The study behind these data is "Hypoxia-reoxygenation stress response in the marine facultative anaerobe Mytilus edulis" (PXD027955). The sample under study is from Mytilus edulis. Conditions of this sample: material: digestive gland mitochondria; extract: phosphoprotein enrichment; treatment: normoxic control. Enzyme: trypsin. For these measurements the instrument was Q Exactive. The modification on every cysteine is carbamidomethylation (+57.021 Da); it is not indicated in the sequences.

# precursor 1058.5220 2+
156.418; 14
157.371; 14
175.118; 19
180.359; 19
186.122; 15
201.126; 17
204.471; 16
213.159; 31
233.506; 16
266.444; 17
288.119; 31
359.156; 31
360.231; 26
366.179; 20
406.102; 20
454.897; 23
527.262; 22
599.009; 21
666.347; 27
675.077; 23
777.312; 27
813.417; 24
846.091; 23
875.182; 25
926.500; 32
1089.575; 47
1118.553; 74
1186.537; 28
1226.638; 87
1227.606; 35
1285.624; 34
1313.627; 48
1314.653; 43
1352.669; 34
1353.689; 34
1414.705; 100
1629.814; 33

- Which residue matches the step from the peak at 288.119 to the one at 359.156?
  The distance between the peaks is 71.037, which fits the residue mass of alanine (A), 71.037.

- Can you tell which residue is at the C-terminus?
  Arginine, written R.

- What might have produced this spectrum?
  - TGEAETITSHYLFALGSYR (very strong)

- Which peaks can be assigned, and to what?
  175.118: y1 | 288.119: b3 | 359.156: b4 | 666.347: y6 | 813.417: y7 | 926.500: y8 | 1089.575: y9 | 1226.638: y10 | 1285.624: b12-H2O | 1414.705: y12

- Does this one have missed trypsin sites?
  It has none.

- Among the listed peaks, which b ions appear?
  b3 and b4.